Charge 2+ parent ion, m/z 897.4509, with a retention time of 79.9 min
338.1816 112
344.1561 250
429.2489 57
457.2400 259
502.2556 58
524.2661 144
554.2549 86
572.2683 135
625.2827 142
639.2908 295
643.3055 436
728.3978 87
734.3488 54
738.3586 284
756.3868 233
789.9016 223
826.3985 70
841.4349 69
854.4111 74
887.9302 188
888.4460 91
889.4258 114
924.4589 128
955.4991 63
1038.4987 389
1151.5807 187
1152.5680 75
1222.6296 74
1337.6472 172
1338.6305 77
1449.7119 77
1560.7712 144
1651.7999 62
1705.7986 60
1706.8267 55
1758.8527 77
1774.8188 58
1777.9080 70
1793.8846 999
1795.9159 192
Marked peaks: parent (1793.8846) | b6 (643.3055) | y8 (1038.4987) | y4 (639.2908) | y5 (738.3586) | b4 (457.2400) | b3 (344.1561) | b7 (756.3868) | y13²⁺ (789.9016) | y9 (1151.5807) | y11 (1337.6472) | y3 (524.2661) | y13-H2O (1560.7712) | b5 (572.2683) | y7 (924.4589) | y2 (338.1816) | parent-H2O²⁺ (888.4460) | a7 (728.3978) | b5-H2O (554.2549) | y10 (1222.6296) | a4 (429.2489)
Suggested sequence: SQQIDAINSVVDWYR (secure, 99%)
Elemental formula: C79H120N22O26 | Monoisotopic mass: 1792.8744 Da | Error: +7.2 ppm | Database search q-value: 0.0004 | Source protein: DNA helicase (A0A6M4B7D3) | Stretches of unproven order: S1-Q2, S9-V10, Y14-R15

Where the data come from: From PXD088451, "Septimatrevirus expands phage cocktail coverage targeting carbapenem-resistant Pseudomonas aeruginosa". Septimatrevirus and Pbunavirus phages were isolated and characterized for host range against carbapenem-resistant Pseudomonas aeruginosa, cytotoxicity and cocktail stability. Proteomics was used to characterize a purified phage preparation (virion proteins); a single run is deposited. Enzymatic digestion was performed using trypsin. For these measurements the instrument was timsTOF HT.